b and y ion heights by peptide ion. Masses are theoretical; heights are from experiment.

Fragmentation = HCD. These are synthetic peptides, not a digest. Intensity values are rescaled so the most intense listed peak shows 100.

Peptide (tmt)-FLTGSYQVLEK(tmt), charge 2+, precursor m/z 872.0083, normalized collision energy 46
376.276 31 = y1
377.239 100 = b1
490.323 39 = b2
505.318 17 = y2
591.370 20 = b3
618.402 13 = y3
648.392 21 = b4
735.424 31 = b5
845.529 2 = y5
898.487 10 = b6
1026.546 12 = b7
1125.614 2 = b8

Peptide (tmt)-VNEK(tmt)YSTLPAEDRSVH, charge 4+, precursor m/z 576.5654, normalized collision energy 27
156.077 56 = y1
249.643 7 = y4++
307.156 14 = y5++
443.282 2 = b2
455.723 88 = y8++
465.295 47 = b4++
498.278 5 = y4
512.265 5 = y9++
546.826 23 = b5++
590.342 23 = b6++
613.305 7 = y5
640.866 100 = b7++
654.695 5 = b13+++
683.705 12 = b14+++
697.408 72 = b8++
716.728 51 = b15+++
742.348 12 = y6
781.453 2 = b10++
813.385 14 = y7
845.974 5 = b11++
903.488 2 = b12++
910.438 56 = y8

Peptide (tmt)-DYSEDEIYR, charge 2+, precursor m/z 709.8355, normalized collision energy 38
175.119 100 = y1
338.182 15 = y2
345.197 62 = b1
451.266 35 = y3
508.260 18 = b2
580.309 84 = y4
595.292 14 = b3
695.336 21 = y5
724.335 20 = b4
824.378 4 = y6
839.362 79 = b5
911.411 10 = y7
968.405 70 = b6
1074.474 33 = y8
1081.489 18 = b7
1244.552 7 = b8

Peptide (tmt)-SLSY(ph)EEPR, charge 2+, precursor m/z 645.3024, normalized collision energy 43
175.119 27 = y1
272.172 100 = y2
317.202 18 = b1
401.214 4 = y3
430.286 12 = b2
517.318 14 = b3
760.348 6 = b4
773.287 1 = y5
860.319 3 = y6
889.391 12 = b5
973.403 3 = y7
1018.433 8 = b6

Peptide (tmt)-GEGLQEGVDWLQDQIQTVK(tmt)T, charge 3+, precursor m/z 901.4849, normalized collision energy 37
416.234 15 = b2
473.256 14 = b3
477.323 91 = y2
576.392 39 = y3
586.340 38 = b4
677.440 46 = y4
714.398 45 = b5
805.498 65 = y5
843.441 36 = b6
900.462 35 = b7
901.996 56 = y13++
918.582 21 = y6
999.531 39 = b8
1046.641 7 = y7
1114.558 100 = b9
1161.668 13 = y8
1289.726 10 = y9
1300.637 16 = b10
1413.721 7 = b11

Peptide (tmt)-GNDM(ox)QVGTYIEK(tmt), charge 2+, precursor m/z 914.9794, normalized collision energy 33
287.192 6 = b1
376.276 60 = y1
401.235 10 = b2
505.318 38 = y2
516.262 100 = b3
618.402 18 = y3
663.297 6 = b4
781.466 24 = y4
791.356 11 = b5
890.424 8 = b6
939.535 53 = y6
1038.603 22 = y7
1048.493 3 = b8
1166.662 12 = y8
1211.556 7 = b9
1313.697 7 = y9
1324.641 3 = b10

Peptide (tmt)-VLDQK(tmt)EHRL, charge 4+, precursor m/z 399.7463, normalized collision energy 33
132.102 2 = y1
213.135 10 = y3++
277.656 1 = y4++
288.203 12 = y2
304.526 3 = y5+++
329.239 100 = b1
347.212 3 = y6+++
385.554 1 = y7+++
425.262 53 = y3
436.927 1 = b7+++
442.323 53 = b2
456.285 52 = y5++
488.961 1 = b8+++
520.314 21 = y6++
521.837 16 = b5++
554.305 41 = y4
557.350 94 = b3
577.828 20 = y7++
586.358 7 = b6++
634.370 4 = y8++
685.408 3 = b4

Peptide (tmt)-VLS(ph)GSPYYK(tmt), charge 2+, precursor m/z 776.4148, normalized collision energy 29
329.239 100 = b1
376.276 62 = y1
400.231 3 = y4++
442.323 43 = b2
539.339 29 = y2
666.343 2 = b4
702.402 8 = y3
753.375 11 = b5
799.455 74 = y4
886.487 9 = y5
943.509 27 = y6
1110.507 3 = y7
1176.554 2 = b8

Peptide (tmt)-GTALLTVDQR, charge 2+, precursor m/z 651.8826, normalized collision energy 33
175.119 8 = y1
287.192 3 = b1
303.178 100 = y2
388.239 3 = b2
418.204 1 = y3
459.276 7 = b3
572.361 12 = b4
618.321 2 = y5
685.445 12 = b5
731.405 3 = y6
786.492 9 = b6
844.489 2 = y7
885.561 3 = b7
915.526 2 = y8
1000.588 44 = b8
1016.573 1 = y9
1128.646 2 = b9

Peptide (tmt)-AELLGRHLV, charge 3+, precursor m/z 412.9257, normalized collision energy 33
118.086 6 = y1
231.170 9 = y2
291.180 1 = y5++
301.207 15 = b1
347.722 4 = y6++
368.229 4 = y3
404.264 1 = y7++
430.250 95 = b2
435.274 100 = b6++
503.803 94 = b7++
524.330 3 = y4
543.334 54 = b3
560.345 15 = b8++
581.352 60 = y5
656.418 5 = b4
694.436 19 = y6
713.440 4 = b5
807.520 1 = y7
869.541 7 = b6

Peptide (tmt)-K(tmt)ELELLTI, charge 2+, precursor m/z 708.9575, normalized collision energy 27
233.150 10 = y2
346.234 1 = y3
479.802 16 = b4++
536.344 35 = b5++
587.428 1 = b1
592.886 100 = b6++
643.410 84 = b7++
716.471 1 = b2
958.597 3 = b4
1071.681 5 = b5
1184.766 6 = b6

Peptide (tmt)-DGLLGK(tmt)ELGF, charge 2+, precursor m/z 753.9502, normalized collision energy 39
166.086 4 = y1
223.108 4 = y2
345.197 95 = b1
402.219 49 = b2
515.303 84 = b3
521.837 38 = b6++
586.358 100 = b7++
628.387 52 = b4
642.900 34 = b8++
671.411 21 = b9++
685.408 23 = b5
822.492 9 = y5
879.514 35 = y6
992.598 21 = y7
1105.682 4 = y8
1162.703 27 = y9

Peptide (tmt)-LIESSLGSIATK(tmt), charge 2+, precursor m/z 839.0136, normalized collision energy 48
343.254 100 = b1
376.276 27 = y1
456.338 34 = b2
477.323 20 = y2
548.361 18 = y3
585.381 31 = b3
661.445 4 = y4
672.413 19 = b4
748.477 2 = y5
759.445 17 = b5
805.498 5 = y6
872.529 4 = b6
918.582 2 = y7
929.551 8 = b7
1005.614 1 = y8
1016.583 4 = b8
1092.646 1 = y9

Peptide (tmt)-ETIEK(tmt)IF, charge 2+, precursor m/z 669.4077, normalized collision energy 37
279.170 3 = y2
359.213 71 = b1
460.260 58 = b2
530.326 100 = b5++
586.868 61 = b6++
636.428 53 = y3
702.387 86 = b4
765.471 44 = y4
878.555 28 = y5
979.603 57 = y6